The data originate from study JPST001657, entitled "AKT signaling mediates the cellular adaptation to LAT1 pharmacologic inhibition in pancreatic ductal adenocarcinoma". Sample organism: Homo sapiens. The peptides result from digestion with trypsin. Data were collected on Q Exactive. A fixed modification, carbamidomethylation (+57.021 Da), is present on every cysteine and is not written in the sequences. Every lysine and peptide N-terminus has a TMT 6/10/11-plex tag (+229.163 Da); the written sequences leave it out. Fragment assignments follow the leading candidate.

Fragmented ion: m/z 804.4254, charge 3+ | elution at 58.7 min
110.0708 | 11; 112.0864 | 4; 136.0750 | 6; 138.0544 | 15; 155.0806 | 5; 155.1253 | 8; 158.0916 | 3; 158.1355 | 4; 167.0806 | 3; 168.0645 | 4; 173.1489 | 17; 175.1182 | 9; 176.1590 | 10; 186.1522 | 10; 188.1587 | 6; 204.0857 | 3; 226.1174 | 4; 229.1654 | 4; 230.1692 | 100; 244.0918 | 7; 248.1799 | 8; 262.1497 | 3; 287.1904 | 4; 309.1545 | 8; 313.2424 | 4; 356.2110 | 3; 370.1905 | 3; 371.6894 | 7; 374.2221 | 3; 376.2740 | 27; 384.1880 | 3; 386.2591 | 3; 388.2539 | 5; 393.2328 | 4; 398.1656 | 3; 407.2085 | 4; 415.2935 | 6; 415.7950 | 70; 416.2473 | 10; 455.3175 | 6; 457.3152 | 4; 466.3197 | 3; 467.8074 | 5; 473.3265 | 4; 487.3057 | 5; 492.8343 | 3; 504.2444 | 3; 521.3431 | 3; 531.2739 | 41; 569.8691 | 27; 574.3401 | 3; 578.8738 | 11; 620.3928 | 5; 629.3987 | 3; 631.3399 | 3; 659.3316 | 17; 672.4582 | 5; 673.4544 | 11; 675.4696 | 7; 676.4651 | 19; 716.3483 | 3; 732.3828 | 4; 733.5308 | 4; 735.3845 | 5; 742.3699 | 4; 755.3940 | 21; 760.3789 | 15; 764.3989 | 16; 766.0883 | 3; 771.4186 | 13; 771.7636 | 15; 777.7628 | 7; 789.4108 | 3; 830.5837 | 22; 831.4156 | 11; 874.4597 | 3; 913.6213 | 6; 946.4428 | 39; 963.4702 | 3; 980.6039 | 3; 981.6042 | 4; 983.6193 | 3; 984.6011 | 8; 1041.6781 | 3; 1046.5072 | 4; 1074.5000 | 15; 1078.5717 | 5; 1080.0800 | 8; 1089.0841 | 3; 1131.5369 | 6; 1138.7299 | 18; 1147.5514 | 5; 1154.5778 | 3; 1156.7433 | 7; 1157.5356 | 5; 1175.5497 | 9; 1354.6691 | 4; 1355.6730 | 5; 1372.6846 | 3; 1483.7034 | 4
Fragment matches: y1 (376.27) | y2 (733.53) | y3 (830.58) | y3++ (415.80) | b1 (416.25) | b2 (531.27) | b3 (659.33) | b4 (760.38) | b5 (831.42) | b6 (946.44) | b7 (1074.50) | b8 (1175.55) | y4-H3PO4 (913.62) | y4-H3PO4++ (457.32) | y5-H3PO4++ (492.83) | y6-H3PO4 (1041.68) | y6-H3PO4++ (521.34) | y7-H3PO4 (1138.73) | y7-H3PO4++ (569.87) | y8-H3PO4++ (620.39) | b4-H2O (742.37) | b8-H2O (1157.54) | b12-H3PO4 (1483.70) | a1 (388.25) | a3 (631.34) | a4 (732.38) | a7 (1046.51) | a8 (1147.55) | p-H3PO4+++ (771.76) | int PG (155.08) | int PGA (226.12) | int DQ (244.09) | int QTPG (384.19) | int PK (455.32) | intact tag (230.17)
Assignment: WDQTADQTPGAT(ph)PKK, high
Formula: C95[13C]12H171N23[15N]3O34P
Mass error: +1.7 ppm
Matched intensity: 57%
Source protein: Splicing factor 3B subunit 1 (SF3B1, O75533)
Protein positions: 200-214
Protein's organism: Homo sapiens